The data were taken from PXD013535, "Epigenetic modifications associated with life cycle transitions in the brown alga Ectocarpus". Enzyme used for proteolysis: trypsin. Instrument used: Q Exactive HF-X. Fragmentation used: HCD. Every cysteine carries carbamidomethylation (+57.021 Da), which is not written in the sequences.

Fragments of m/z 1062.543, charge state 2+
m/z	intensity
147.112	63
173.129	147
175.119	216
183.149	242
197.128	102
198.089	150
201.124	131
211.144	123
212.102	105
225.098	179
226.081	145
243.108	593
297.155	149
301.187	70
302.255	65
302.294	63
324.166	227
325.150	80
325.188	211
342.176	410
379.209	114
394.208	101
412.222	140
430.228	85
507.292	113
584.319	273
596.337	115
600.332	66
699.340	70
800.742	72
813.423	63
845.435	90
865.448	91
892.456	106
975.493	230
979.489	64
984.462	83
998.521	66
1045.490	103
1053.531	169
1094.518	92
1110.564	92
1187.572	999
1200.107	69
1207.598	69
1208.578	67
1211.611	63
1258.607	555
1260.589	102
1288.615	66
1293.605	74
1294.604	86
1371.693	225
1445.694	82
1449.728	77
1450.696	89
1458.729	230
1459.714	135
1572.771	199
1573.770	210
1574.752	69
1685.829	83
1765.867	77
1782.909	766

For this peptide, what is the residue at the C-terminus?
Arginine [R].

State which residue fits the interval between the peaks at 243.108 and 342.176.
That is a gap of 99.068, so it matches valine (V) (residue mass 99.068).

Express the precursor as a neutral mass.
It is 2123.071 Da, since (m/z − 1.00728) × 2 gives that value.

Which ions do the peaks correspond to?
mz,ion
175.119,y1
584.319,y4
699.340,y5
975.493,y7
1187.572,y9
1258.607,y10
1371.693,y11
1458.729,y12
1572.771,y13
1782.909,y15
998.521,y17 2+
243.108,b2
342.176,b3
1765.867,y15-NH3
225.098,b2-H2O
226.081,b2-NH3
324.166,b3-H2O
325.150,b3-NH3
1053.531,parent-H2O 2+
173.129,internal-SL-CO
183.149,internal-PI-CO
197.128,internal-VP
201.124,internal-SL
211.144,internal-PI
325.188,internal-PIN
412.222,internal-PINS
596.337,internal-PINSLA
1573.770,y13 M+1

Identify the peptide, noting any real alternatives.
  QNVPINSLAPDYLDYFVR [0.99]

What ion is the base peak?
You are looking at y9 at m/z 1187.572, which corresponds to the last 9 residues (PDYLDYFVR), charge 1+.

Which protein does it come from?
Nudix hydrolase domain-containing protein (Esi_0072_0001, D8LSB6), residues 357 to 374.